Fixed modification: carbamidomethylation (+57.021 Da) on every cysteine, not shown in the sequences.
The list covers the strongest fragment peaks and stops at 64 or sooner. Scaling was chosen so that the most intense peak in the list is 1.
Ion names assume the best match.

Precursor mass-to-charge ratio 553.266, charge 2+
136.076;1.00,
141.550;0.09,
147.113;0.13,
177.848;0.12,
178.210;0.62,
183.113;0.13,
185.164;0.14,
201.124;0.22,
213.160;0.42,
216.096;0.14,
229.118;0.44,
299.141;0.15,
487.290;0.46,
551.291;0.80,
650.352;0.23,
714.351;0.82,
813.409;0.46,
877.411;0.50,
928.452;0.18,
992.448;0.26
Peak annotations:
Imm-Y: 136.076
y_1: 147.113
a_2: 201.124
b_2: 229.118
y_5-CH4SO: 487.290
y_5: 551.291
y_6-CH4SO: 650.352
y_6: 714.351
y_7: 877.411
y_8: 992.448
Proposed sequence: IDYYGTM(+15.99)VK
P(correct): 0.99
Other possibilities: none
Chemical formula: C50H76N10O16S; Monoisotopic mass: 1104.5161 Da; Bond coverage: 5 of 8; Protein's organism: Trichoplusia ni; Neutral mass: 1104.517 Da; Order not shown by the fragments: G5-V8

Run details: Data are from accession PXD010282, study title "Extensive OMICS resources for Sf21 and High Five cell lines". Species listed for the study: Spodoptera frugiperda and Trichoplusia ni. Conditions of this sample: strain: High Five; material: cells; extract: tryptic peptides, high pH reversed-phase prefractionated; method: MaxQuant Andromeda peak list, HCD FTMS. The protein sample was treated with trypsin for digestion. Fragments with a clear isotope pattern were recalculated as singly charged ions.